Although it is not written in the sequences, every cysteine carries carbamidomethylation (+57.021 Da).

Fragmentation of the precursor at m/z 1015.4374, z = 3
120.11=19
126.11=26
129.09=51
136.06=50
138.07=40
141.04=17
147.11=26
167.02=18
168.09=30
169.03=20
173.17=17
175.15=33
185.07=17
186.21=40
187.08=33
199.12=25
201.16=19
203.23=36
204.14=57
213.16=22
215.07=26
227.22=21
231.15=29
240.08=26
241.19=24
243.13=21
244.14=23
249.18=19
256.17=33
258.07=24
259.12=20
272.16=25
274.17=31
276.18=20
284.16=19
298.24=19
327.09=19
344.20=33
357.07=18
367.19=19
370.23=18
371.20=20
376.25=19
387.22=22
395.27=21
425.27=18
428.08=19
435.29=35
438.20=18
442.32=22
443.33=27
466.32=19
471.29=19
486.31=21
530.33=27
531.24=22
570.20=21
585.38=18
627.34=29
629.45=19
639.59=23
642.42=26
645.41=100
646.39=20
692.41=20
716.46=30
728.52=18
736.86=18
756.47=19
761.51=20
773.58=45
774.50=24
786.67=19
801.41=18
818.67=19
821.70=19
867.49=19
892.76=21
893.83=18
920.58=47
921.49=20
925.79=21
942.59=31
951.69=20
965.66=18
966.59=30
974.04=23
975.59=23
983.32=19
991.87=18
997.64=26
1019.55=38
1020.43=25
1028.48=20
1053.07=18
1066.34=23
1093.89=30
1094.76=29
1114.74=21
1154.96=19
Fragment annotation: -
Peptide call: no peptide assigned

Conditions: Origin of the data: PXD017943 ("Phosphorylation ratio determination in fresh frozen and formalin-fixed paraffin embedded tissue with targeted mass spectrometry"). The sample analysed here came from Homo sapiens. Conditions of this sample: material: fresh frozen brain tissue; clinical group: normal brain. Source instrument: Orbitrap Fusion Lumos. The fragment scans are low resolution (about ±0.5 m/z).